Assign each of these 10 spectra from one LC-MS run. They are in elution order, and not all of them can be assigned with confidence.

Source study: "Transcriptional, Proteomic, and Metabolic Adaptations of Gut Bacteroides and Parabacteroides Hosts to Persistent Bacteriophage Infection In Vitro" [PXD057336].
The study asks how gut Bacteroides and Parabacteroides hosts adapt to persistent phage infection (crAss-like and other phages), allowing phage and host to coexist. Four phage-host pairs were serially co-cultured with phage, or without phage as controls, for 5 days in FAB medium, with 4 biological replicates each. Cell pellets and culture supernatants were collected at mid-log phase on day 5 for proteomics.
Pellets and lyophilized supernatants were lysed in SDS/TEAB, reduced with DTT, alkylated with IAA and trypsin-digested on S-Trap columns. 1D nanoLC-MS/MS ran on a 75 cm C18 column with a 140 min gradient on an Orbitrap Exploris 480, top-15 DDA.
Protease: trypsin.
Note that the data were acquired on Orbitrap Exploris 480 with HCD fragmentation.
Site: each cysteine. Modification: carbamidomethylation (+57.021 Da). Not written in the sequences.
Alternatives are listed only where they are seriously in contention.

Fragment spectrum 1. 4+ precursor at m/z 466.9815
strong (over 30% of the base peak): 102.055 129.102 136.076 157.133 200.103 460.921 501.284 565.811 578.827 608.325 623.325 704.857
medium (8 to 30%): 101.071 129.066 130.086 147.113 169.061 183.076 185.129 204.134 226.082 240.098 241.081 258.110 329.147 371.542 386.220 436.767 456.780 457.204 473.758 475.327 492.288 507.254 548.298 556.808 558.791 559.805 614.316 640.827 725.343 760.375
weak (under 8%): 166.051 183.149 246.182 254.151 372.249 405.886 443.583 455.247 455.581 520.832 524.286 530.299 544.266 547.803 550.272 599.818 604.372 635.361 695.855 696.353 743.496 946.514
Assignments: 147.11 -> y1 | 743.50 -> y6 | 372.25 -> y6++ | 436.77 -> y7++ | 565.81 -> y9++ | 623.33 -> y10++ | 704.86 -> y11++ | 200.10 -> b2 | 329.15 -> b3 | 457.20 -> b4 | 129.10 -> y1-H2O | 130.09 -> y1-NH3 | 492.29 -> y8-H2O++ | 556.81 -> y9-H2O++ | 614.32 -> y10-H2O++ | 695.86 -> y11-H2O++ | 760.38 -> y12-NH3++ | 183.08 -> b2-NH3 | 101.07 -> imm. Q | 102.06 -> imm. E | 136.08 -> imm. Y | 696.35 -> y11-H2O++ isotope
Putative peptide: AQEQYDEEEAKRLQK
Posterior probability: 99%
Matched intensity: 44%; Residues the ladder does not order: A1-Q2, A10-Q14

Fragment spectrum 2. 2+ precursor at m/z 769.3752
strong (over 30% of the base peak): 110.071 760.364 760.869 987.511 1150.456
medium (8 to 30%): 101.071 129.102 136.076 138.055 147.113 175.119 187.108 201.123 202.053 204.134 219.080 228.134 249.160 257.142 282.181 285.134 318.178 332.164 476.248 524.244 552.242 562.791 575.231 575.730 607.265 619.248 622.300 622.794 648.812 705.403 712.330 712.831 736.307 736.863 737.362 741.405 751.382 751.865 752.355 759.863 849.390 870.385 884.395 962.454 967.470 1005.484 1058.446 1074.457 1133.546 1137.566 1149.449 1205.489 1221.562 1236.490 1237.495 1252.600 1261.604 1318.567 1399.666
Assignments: 175.12 -> y1 | 607.27 -> y5 | 736.31 -> y6 | 849.39 -> y7 | 1005.48 -> y9 | 1133.55 -> y10 | 1261.60 -> y11 | 622.30 -> y11-H2O++ | 622.79 -> y11-NH3++ | 249.16 -> a2 | 760.36 -> p-H2O++ | 760.87 -> p-NH3++ | 101.07 -> imm. Q | 136.08 -> imm. Y
Putative peptide: YIQQGVLESSEER
Posterior probability: 99%
Matched intensity: 27%; Residues the ladder does not order: Y1-I2, G5-V6, S9-E12

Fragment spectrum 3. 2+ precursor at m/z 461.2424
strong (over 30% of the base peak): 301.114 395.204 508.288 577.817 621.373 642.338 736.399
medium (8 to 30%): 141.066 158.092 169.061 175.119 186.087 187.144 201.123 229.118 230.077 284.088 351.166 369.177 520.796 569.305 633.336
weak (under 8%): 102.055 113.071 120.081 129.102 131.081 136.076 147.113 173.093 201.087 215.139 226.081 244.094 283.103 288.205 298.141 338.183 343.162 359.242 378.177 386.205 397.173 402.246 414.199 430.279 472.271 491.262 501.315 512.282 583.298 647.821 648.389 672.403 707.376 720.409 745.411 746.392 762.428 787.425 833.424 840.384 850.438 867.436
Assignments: 175.12 -> y1 | 338.18 -> y2 | 395.20 -> y3 | 508.29 -> y4 | 621.37 -> y5 | 736.40 -> y6 | 850.44 -> y7 | 186.09 -> b2 | 301.11 -> b3 | 414.20 -> b4 | 378.18 -> y3-NH3 | 491.26 -> y4-NH3 | 169.06 -> b2-NH3 | 283.10 -> b3-H2O | 284.09 -> b3-NH3 | 397.17 -> b4-NH3 | 158.09 -> a2 | 386.21 -> a4 | 201.12 -> internal-DI-CO | 229.12 -> internal-DI | 230.08 -> internal-ND | 343.16 -> internal-NDI | 136.08 -> imm. Y
Putative peptide: ANDILGYR
Posterior probability: 99%
Matched intensity: 59%; Residues the ladder does not order: none

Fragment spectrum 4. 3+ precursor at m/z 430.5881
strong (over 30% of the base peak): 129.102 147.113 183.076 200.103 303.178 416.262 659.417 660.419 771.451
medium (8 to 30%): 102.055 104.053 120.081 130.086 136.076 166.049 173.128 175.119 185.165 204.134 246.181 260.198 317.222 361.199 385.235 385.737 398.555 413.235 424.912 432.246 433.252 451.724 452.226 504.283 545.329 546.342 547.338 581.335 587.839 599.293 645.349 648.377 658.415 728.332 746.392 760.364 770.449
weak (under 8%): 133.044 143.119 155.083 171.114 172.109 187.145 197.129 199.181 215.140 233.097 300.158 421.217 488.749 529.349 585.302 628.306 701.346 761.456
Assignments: 147.11 -> y1 | 648.38 -> y5 | 761.46 -> y6 | 581.34 -> y10++ | 129.10 -> y1-H2O | 130.09 -> y1-NH3 | 424.91 -> p-NH3+++ | 102.06 -> imm. E | 104.05 -> imm. M
Putative peptide: KASLEIEKLMK
Posterior probability: 65%
Runners-up: KASLELEKLMK - 20%
Mass alone cannot separate the I and L versions.

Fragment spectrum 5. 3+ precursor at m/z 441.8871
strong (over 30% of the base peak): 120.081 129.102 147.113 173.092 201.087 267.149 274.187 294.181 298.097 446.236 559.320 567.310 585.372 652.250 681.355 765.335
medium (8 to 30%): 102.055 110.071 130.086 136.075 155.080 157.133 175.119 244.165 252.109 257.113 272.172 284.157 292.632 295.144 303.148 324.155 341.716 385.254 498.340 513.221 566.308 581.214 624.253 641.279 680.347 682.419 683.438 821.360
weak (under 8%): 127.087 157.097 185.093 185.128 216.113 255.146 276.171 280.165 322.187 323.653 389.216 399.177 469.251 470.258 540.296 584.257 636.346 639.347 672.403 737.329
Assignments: 175.12 -> y1 | 274.19 -> y2 | 389.22 -> y3 | 446.24 -> y4 | 559.32 -> y5 | 280.17 -> y5++ | 672.40 -> y6 | 298.10 -> b2 | 581.21 -> b5 | 652.25 -> b6 | 765.34 -> b7 | 624.25 -> a6 | 110.07 -> imm. H
Putative peptide: HCPADAILGDVR
Posterior probability: 99%
Matched intensity: 35%; Residues the ladder does not order: H1-C2, P3-D5
Further peaks fit a co-eluting peptide: HNFNAGPSILPR, 3+, precursor 441.57. Ions: 252.11 -> b2 | 272.17 -> y2 | 385.25 -> y3 | 399.18 -> b3 | 498.34 -> y4 | 513.22 -> b4 | 584.26 -> b5 | 585.37 -> y5 | 641.28 -> b6

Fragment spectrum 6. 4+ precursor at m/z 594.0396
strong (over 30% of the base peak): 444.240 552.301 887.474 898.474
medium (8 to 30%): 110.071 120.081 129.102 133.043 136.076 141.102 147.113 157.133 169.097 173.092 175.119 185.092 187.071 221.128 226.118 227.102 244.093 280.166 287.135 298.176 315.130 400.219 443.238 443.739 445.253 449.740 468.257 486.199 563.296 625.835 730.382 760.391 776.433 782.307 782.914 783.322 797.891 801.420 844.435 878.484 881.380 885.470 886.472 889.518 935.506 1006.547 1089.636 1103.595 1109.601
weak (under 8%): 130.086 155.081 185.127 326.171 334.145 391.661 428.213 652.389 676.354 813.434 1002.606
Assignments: 147.11 -> y1 | 1109.60 -> y9 | 760.39 -> y12++ | 844.44 -> y14++ | 563.30 -> y14+++ | 129.10 -> y1-H2O | 130.09 -> y1-NH3 | 173.09 -> a2 | 110.07 -> imm. H | 120.08 -> imm. F | 133.04 -> imm. C(cam) | 136.08 -> imm. Y
Putative peptide: EAPEVCPACLHPQAYFEVKK
Posterior probability: 90%
Matched intensity: 17%; Residues the ladder does not order: E1-C6, P7-A8, C9-H11, P12-K19
Further peaks fit a co-eluting peptide: AGDAITFPAGPEGAHVIR, 3+, precursor 593.65. Ions: 175.12 -> y1 | 244.09 -> b3 | 315.13 -> b4 | 428.21 -> b5 | 652.39 -> y6 | 878.48 -> y8 | 935.51 -> y9 | 1006.55 -> y10 | 1103.60 -> y11

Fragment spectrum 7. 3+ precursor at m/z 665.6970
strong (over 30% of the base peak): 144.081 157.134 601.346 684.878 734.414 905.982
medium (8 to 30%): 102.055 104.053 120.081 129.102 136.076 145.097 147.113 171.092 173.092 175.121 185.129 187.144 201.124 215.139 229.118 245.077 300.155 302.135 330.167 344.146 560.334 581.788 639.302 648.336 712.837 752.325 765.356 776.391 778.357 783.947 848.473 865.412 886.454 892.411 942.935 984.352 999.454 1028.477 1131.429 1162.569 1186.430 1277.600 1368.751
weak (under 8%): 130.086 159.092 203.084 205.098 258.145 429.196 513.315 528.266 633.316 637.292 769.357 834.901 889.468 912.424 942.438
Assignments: 147.11 -> y1 | 1368.75 -> y12 | 684.88 -> y12++ | 734.41 -> y13++ | 783.95 -> y14++ | 848.47 -> y15++ | 905.98 -> y16++ | 185.13 -> b2 | 300.16 -> b3 | 429.20 -> b4 | 528.27 -> b5 | 129.10 -> y1-H2O | 130.09 -> y1-NH3 | 258.15 -> y2-H2O | 157.13 -> a2 | 330.17 -> internal-IES | 344.15 -> internal-DEV | 102.06 -> imm. E
Putative peptide: ALDEVVPPNRIESISVEK
Posterior probability: 90%
Matched intensity: 40%; Residues the ladder does not order: A1-L2, P7-E17
Further peaks fit a co-eluting peptide: TAEYIDDIM(+15.99)SR, 2+, precursor 665.30. Ions: 173.09 -> b2 | 175.12 -> y1 | 302.14 -> b3 | 752.33 -> y6 | 865.41 -> y7 | 1028.48 -> y8

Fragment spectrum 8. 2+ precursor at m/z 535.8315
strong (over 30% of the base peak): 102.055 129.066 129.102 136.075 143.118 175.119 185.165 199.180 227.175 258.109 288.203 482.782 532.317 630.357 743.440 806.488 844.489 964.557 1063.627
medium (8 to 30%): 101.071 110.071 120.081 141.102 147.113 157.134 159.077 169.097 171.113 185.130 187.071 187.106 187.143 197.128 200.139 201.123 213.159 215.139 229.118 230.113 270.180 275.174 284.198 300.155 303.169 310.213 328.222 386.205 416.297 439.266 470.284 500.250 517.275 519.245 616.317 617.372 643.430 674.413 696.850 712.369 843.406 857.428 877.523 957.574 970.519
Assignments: 175.12 -> y1 | 288.20 -> y2 | 517.28 -> y4 | 630.36 -> y5 | 743.44 -> y6 | 844.49 -> y7 | 957.57 -> y8 | 227.18 -> b2 | 328.22 -> b3 | 386.21 -> y3-NH3 | 500.25 -> y4-NH3 | 470.28 -> y8-H2O++ | 310.21 -> b3-H2O | 199.18 -> a2
Putative peptide: ILTIINDIR
Posterior probability: 99%
Matched intensity: 28%; Species: Bacteroides intestinalis; Residues the ladder does not order: N6-D7
Further peaks fit a co-eluting peptide: AGELGIVSAYNIIKR, 3+, precursor 535.31. Ions: 129.07 -> b2 | 258.11 -> b3 | 416.30 -> y3 | 806.49 -> y6 | 877.52 -> y7 | 964.56 -> y8 | 1063.63 -> y9

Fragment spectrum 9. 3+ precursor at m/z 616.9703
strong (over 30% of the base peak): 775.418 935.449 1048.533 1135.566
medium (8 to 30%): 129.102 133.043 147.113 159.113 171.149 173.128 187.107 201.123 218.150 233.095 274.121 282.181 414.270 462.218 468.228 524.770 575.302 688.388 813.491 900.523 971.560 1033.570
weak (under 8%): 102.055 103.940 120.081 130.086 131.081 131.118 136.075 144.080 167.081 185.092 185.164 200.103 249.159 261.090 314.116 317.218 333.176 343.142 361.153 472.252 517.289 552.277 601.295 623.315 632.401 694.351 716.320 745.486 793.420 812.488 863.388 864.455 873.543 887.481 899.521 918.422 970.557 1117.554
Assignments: 472.25 -> y4 | 601.30 -> y5 | 716.32 -> y6 | 863.39 -> y7 | 201.12 -> b2 | 173.13 -> a2 | 102.06 -> imm. E | 120.08 -> imm. F
Putative peptide: TVNAEVIASTFDEPAER
Posterior probability: 90%
Matched intensity: 10%; Species: Bacteroides intestinalis; Residues the ladder does not order: T1-V2, N3-T10, P14-R17
Further peaks fit a co-eluting peptide: VSICSIIEDAK, 2+, precursor 617.82. Ions: 147.11 -> y1 | 187.11 -> b2 | 218.15 -> y2 | 333.18 -> y3 | 462.22 -> y4 | 575.30 -> y5 | 688.39 -> y6 | 775.42 -> y7 | 935.45 -> y8 | 1048.53 -> y9 | 1135.57 -> y10

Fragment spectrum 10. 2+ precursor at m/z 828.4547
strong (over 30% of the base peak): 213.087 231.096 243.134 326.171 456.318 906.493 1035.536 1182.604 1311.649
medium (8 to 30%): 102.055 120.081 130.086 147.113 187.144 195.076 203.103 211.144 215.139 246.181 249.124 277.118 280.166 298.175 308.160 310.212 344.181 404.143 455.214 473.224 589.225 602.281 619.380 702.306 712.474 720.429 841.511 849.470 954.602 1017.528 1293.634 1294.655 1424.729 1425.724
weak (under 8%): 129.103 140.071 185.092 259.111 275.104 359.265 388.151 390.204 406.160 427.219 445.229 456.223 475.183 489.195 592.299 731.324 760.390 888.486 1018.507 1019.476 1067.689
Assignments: 147.11 -> y1 | 712.47 -> y6 | 841.51 -> y7 | 954.60 -> y8 | 1067.69 -> y9 | 275.10 -> b2 | 404.14 -> b3 | 475.18 -> b4 | 589.23 -> b5 | 702.31 -> b6 | 129.10 -> y1-H2O | 130.09 -> y1-NH3 | 102.06 -> imm. E
Putative peptide: (-17.03)-QYEANIIEPLQVKK
Posterior probability: 90%
Matched intensity: 13%; Residues the ladder does not order: Q1-Y2, P9-K13
Further peaks fit a co-eluting peptide: ETIEFEGETYPLVK, 2+, precursor 827.91. Ions: 231.10 -> b2 | 246.18 -> y2 | 344.18 -> b3 | 359.27 -> y3 | 456.32 -> y4 | 473.22 -> b4 | 619.38 -> y5 | 720.43 -> y6 | 849.47 -> y7 | 906.49 -> y8 | 1035.54 -> y9 | 1182.60 -> y10 | 1311.65 -> y11 | 1424.73 -> y12